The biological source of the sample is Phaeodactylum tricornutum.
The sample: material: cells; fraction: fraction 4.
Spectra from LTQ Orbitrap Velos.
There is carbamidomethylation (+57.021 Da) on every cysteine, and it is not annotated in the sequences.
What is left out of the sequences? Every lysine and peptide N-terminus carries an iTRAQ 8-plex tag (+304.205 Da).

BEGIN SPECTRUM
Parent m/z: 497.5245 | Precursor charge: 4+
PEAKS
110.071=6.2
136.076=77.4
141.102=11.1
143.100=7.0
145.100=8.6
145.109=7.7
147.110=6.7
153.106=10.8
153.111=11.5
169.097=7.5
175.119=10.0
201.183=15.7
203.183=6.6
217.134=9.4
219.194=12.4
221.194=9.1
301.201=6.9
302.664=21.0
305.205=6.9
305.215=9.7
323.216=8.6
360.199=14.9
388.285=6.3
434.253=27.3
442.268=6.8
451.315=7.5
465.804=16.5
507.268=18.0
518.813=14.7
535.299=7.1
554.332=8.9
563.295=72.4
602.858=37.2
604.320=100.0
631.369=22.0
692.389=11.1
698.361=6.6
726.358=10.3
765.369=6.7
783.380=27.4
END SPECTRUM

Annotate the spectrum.
* 136.076 = immonium Y
* 141.102 = internal-PA-CO
* 169.097 = internal-PA
* 175.119 = y1
* 302.664 = y6²⁺
* 305.215 = cleaved tag
* 360.199 = y4
* 434.253 = b1
* 507.268 = y5
* 518.813 = y7²⁺
* 535.299 = a2
* 554.332 = y8²⁺
* 563.295 = b2
* 602.858 = y9²⁺
* 604.320 = y6
* 631.369 = y10²⁺
* 692.389 = b7²⁺
* 698.361 = a3
* 726.358 = b3
* 765.369 = b4-H2O
* 783.380 = b4

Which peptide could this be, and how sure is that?
EEYGPAKPFGGAR
Chance of being right: 99%

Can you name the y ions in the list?
y1, y4, y5, y6, y7, y8, y9 and y10.

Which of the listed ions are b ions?
b1, b2, b3, b4 and b7.

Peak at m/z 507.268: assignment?
m/z 507.268 is assigned as y5, that is, the last 5 residues (FGGAR), charge 1+.

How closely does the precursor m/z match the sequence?
That is an error of -4.8 ppm, since the calculated m/z is 497.5269.